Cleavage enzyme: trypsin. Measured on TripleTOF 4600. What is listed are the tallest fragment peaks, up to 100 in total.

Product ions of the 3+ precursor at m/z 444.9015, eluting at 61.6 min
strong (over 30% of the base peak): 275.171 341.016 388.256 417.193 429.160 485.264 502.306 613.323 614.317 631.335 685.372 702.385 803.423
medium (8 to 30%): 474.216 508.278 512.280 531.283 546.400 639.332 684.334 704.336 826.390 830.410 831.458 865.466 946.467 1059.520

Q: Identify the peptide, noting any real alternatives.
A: TPM[Oxidation]AITAENLGAK
Est. probability: 0.99

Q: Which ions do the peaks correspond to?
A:
m/z 275.171: y_3+
m/z 388.256: y_4+
m/z 485.264: y_5-NH3+
m/z 502.306: y_5+
m/z 613.323: y_6-H2O+
m/z 614.317: y_6-NH3+
m/z 631.335: y_6+
m/z 684.334: b_7-H2O+
m/z 702.385: y_7+
m/z 803.423: y_8+

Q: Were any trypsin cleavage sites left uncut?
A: No, none.